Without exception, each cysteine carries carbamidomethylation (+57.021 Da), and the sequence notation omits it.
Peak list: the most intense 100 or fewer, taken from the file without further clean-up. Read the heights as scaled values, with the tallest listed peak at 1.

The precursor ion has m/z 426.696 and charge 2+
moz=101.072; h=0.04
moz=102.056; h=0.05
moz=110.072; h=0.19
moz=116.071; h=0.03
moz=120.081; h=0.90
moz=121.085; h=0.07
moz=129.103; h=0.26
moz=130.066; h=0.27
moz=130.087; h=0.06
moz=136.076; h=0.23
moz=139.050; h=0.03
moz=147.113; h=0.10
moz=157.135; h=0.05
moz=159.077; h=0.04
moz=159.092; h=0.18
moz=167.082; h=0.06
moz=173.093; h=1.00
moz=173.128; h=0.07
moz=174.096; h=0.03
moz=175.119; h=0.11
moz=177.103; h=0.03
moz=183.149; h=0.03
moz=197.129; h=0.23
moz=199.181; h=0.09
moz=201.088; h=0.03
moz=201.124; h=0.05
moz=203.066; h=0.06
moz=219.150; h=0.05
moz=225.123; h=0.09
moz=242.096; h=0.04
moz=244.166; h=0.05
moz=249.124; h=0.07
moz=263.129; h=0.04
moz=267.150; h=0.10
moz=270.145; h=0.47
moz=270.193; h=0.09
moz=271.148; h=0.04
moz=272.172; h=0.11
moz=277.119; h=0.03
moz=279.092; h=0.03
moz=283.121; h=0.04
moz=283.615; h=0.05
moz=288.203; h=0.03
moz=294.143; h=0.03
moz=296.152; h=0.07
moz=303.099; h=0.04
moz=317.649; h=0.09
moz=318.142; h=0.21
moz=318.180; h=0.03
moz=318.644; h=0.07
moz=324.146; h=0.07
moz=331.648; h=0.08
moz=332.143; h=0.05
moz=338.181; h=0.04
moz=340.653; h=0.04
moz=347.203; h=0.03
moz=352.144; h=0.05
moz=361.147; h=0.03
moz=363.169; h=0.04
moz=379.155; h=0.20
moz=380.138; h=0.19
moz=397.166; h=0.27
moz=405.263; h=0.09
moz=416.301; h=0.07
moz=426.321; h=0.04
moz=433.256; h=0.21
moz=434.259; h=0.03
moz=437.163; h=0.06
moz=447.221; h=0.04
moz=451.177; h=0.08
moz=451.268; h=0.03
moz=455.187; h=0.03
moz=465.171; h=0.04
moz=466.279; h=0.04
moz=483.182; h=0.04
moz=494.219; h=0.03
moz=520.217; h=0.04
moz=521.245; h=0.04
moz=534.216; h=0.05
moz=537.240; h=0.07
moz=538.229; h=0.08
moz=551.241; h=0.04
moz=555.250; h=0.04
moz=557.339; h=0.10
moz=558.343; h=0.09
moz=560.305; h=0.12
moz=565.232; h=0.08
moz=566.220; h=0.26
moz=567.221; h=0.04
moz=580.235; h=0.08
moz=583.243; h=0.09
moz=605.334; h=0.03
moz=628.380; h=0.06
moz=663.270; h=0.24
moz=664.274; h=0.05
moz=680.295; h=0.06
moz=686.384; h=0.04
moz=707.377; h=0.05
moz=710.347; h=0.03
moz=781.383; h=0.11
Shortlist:
#1 QMHWPPG: toss-up
Fragment matches: 173.093 [y2], 270.145 [y3], 397.166 [b3], 583.243 [b4], 680.295 [b5], 340.653 [b5++], 242.096 [b2-H2O], 379.155 [b3-H2O], 380.138 [b3-NH3], 565.232 [b4-H2O], 566.220 [b4-NH3], 283.121 [b4-H2O++], 283.615 [b4-NH3++], 663.270 [b5-NH3], 331.648 [b5-H2O++], 332.143 [b5-NH3++], 101.072 [a1], 555.250 [a4], 455.187 [MHW internal], 110.072 [imm. H], 159.092 [imm. W], 174.096 [y2 isotope], 271.148 [y3 isotope], 567.221 [b4-NH3 isotope], 664.274 [b5-NH3 isotope]

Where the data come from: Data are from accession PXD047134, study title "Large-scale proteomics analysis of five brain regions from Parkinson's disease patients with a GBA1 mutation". Source organism: Homo sapiens. Conditions of this sample: material: brain tissue; clinical group: idiopathic Parkinson's disease. Enzymatic digestion was performed using trypsin. Spectra were recorded on Q Exactive HF using HCD fragmentation.